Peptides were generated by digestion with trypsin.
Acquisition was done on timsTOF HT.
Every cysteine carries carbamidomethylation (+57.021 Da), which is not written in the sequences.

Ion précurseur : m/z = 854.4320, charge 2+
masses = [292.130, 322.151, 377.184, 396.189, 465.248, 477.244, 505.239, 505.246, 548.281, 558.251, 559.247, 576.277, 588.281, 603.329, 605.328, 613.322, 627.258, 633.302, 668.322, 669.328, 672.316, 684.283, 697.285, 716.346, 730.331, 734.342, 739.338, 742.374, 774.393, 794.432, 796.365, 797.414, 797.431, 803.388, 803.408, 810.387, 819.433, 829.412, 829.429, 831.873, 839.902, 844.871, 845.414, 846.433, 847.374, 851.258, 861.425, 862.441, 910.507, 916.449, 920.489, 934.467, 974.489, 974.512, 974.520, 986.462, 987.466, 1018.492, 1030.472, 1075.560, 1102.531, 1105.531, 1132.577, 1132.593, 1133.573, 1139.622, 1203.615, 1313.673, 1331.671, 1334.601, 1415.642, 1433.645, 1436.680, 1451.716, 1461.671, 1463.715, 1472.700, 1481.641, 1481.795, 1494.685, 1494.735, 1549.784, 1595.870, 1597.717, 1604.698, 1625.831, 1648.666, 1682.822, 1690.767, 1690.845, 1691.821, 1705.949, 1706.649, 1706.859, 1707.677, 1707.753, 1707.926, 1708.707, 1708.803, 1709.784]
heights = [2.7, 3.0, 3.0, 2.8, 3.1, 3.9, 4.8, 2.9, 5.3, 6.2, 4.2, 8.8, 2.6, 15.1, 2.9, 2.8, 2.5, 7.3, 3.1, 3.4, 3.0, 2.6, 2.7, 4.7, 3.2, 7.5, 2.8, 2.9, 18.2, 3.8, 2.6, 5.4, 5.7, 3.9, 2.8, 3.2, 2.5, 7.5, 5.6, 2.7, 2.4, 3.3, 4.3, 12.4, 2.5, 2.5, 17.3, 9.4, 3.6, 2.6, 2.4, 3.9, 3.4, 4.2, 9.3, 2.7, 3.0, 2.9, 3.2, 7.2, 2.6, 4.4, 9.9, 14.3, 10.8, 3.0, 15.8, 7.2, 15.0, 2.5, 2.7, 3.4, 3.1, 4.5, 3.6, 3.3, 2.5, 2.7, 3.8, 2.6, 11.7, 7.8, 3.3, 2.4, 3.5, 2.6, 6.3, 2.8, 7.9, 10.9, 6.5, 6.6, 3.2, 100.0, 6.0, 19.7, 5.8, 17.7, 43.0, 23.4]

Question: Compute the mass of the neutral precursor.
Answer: The m/z less the proton mass (1.00728), all multiplied by 2, is 1706.849 Da.

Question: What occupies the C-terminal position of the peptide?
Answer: R, arginine.

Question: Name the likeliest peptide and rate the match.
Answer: GGVYQAGTLSGNPLAM[Oxidation]R
P(correct): 99%
Lower-ranked matches: none close

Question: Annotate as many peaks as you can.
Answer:
322.151  y2
603.329  y5
774.393  y7
861.425  y8
974.512  y9
1075.560  y10
1132.577  y11
1203.615  y12
1331.671  y13
1494.735  y14
797.414  y15^2+
377.184  b4
505.239  b5
576.277  b6
633.302  b7
734.342  b8
934.467  b10
1105.531  b12
797.431  y8-64
910.507  y9-64
1139.622  y12-64
1313.673  y13-18
559.247  b6-17
716.346  b8-18
829.429  b9-18
916.449  b10-18
477.244  a5
548.281  a6
845.414  parent-18^2+
1133.573  y11 M+1

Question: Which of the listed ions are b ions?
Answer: b4, b5, b6, b7, b8, b10 and b12.

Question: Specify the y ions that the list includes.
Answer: y2, y5, y7, y8, y9, y10, y11, y12, y13, y14 and y15.

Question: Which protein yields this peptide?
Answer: Glutamate-1-semialdehyde 2,1-aminomutase (hemL, A0A3M7TFZ2), residues 292 to 308.

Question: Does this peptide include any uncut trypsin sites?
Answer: None present.